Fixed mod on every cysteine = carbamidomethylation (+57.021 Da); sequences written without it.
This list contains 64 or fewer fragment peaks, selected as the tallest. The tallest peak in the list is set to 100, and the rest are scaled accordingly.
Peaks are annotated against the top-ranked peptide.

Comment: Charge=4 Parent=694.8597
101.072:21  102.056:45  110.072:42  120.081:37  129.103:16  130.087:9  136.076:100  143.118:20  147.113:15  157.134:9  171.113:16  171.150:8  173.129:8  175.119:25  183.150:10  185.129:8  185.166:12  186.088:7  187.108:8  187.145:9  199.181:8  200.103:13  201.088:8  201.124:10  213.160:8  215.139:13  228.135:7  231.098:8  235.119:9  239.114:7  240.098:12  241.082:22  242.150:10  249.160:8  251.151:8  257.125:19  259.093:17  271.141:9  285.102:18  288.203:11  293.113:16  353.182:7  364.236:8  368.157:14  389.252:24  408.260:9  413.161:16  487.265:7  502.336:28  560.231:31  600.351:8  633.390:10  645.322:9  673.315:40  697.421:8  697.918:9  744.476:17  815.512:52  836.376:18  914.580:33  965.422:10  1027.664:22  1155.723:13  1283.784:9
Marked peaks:
175.12: y1
288.20: y2
389.25: y3
502.34: y4
744.48: y5
815.51: y6
408.26: y6²⁺
914.58: y7
1027.66: y8
1155.72: y9
1283.78: y10
285.10: b2
413.16: b3
560.23: b4
673.32: b5
836.38: b6
965.42: b7
633.39: y10-H2O²⁺
697.42: y11-H2O²⁺
697.92: y11-NH3²⁺
645.32: a5
143.12: int VA-CO
171.11: int VA
185.17: int LV-CO
187.15: int LT-CO
200.10: int AQ
201.09: int EA
213.16: int LV
215.14: int LT
231.10: int EE-CO
241.08: int EE-H2O
242.15: int QL
257.13: int QQ
259.09: int EE
271.14: int AAQ
293.11: int YE
101.07: imm Q
102.06: imm E
110.07: imm H
120.08: imm F
136.08: imm Y
Hits:
1. M[Oxidation]HQFLYEEEAAQQQLVAK[GG]LTLR	0.99
Molecular formula: C122H194N34O38S
Mass error: +3.0 ppm
Intensity explained: 80%
Bond coverage: 16 of 21
Protein's organism: Homo sapiens

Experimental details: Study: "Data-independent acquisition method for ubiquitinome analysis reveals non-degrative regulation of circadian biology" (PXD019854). Sample organism: Homo sapiens. Sample details: strain: U2OS; material: cells; treatment: MG132 (proteasome inhibitor); dose: 10 µM; time: 4 h; medium: DMEM with 10% fetal bovine serum; extract: diGly (K-ε-GG) antibody enrichment; fraction: pool P1. The peptides result from digestion with trypsin. Acquired on Q Exactive with HCD.